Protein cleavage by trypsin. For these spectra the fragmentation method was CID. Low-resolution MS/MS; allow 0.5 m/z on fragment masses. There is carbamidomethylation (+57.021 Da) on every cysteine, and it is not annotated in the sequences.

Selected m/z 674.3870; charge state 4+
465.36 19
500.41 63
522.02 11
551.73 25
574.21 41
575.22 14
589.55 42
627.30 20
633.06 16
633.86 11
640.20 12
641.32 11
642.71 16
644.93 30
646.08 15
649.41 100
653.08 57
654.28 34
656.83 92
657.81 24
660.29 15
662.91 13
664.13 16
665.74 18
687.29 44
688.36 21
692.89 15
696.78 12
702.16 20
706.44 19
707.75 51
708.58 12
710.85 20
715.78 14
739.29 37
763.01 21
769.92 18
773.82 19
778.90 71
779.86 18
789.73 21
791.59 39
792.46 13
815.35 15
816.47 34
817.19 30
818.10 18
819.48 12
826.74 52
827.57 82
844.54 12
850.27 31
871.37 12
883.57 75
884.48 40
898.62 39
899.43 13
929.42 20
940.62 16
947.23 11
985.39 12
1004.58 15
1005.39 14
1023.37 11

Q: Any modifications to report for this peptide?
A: No, none to report.

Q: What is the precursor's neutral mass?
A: From (m/z − 1.00728) × 4 we get 2693.519 Da.

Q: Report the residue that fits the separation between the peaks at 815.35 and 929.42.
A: Observed difference: 114.07. Matching residue: asparagine (N). Residue mass: 114.04.

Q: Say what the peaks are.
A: 883.57 -> b16^2+ | 778.90 -> b21^3+ | 687.29 -> y6 | 589.55 -> b16^3+ | 574.21 -> y5 | 791.59 -> b14^2+ | 763.01 -> b13^2+ | 688.36 -> y6 isotope | 929.42 -> y8 | 706.44 -> b12^2+ | 642.71 -> y12^2+ | 940.62 -> b17^2+ | 815.35 -> y7 | 1004.58 -> b18^2+ | 575.22 -> y5 isotope

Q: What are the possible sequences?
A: EATVTRRELQNLIGAINQLNVLTK (secure)

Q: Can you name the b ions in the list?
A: b12, b13, b14, b16, b17, b18 and b21.

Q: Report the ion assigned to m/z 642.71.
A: m/z 642.71: y12^2+, the last 12 residues (IGAINQLNVLTK), charge 2+.

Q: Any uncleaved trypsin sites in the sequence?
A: The sequence shows 2: after R6 and R7.